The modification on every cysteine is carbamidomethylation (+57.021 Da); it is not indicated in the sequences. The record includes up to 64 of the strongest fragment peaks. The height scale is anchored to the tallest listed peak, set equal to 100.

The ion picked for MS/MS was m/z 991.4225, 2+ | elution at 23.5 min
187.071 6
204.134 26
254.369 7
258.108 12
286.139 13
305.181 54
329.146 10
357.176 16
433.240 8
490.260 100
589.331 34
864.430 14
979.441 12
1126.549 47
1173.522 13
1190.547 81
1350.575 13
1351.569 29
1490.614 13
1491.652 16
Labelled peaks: 490.260 is y5, 1190.547 is y11, 305.181 is y3, 1126.549 is y11-CH4SO, 589.331 is y6, 204.134 is y2, 357.176 is b4, 864.430 is y8, 286.139 is internal AVD, 1173.522 is y11-NH3, 1350.575 is y12, 979.441 is y9, 433.240 is y4, 187.071 is internal DA
Leading candidate: AAVDAGM[Oxidation]CPNDM[Oxidation]QVGQTGK (confidence 99%)
Chemical formula: C77H128N24O31S3 | Monoisotopic mass: 1980.8339 Da | Precursor error: -1.8 ppm | Intensity explained: 84% | Backbone bonds with an ion: 10 of 18 | Protein: Electron transfer flavoprotein alpha/beta-subunit N-terminal domain-containing protein (PANT1444_LOCUS16932, A0A7S0F3M5) | Protein's organism: Phaeocystis antarctica | Observed mass: 1980.830 Da

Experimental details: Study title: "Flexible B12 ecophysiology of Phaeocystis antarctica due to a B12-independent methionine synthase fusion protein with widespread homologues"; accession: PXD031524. organism=Phaeocystis antarctica. Digestion was done with trypsin. These spectra were measured on Q Exactive.